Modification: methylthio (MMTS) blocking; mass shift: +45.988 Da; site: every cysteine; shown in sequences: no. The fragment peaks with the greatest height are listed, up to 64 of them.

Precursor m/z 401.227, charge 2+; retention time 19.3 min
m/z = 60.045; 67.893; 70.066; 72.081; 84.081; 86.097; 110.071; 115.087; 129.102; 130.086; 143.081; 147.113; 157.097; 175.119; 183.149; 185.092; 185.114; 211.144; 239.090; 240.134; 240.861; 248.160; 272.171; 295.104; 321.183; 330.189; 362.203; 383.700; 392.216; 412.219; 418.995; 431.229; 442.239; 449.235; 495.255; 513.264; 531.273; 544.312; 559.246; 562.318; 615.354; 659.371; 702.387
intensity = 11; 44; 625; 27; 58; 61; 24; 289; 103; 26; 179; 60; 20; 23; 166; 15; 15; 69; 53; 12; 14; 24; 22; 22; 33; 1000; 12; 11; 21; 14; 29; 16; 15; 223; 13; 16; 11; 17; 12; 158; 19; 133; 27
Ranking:
- AAPLSNTK - 0.99
PTMs: none
Monoisotopic mass: 800.4392 Da
Explained intensity: 88%
Bonds covered: 6 of 7
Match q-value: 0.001
Organism: Homo sapiens
Precursor neutral mass: 800.439 Da
Peak assignments: [(60.045, "Imm-S"), (70.066, "Imm-P"), (84.081, "Imm-K-NH3"), (86.097, "Imm-L/I"), (115.087, "a2"), (129.102, "y1-H2O"), (130.086, "y1-NH3"), (143.081, "b2"), (147.113, "y1"), (183.149, "int(PL-CO)"), (211.144, "int(PL)"), (240.134, "b3"), (248.160, "y2"), (321.183, "y6-H2O(2+)"), (330.189, "y6(2+)"), (362.203, "y3"), (412.219, "int(PLSN)"), (431.229, "y4-H2O"), (449.235, "y4"), (513.264, "int(PLSNT)"), (544.312, "y5-H2O"), (562.318, "y5"), (659.371, "y6")]

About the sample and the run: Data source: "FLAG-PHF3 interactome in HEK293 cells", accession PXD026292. organism=Homo sapiens. Sample details: strain: HEK293T; material: cells (anti-FLAG immunoprecipitate); time: 48 h after transfection. Digestion protease: trypsin. Instrument used: Q Exactive. Fragmentation used: HCD.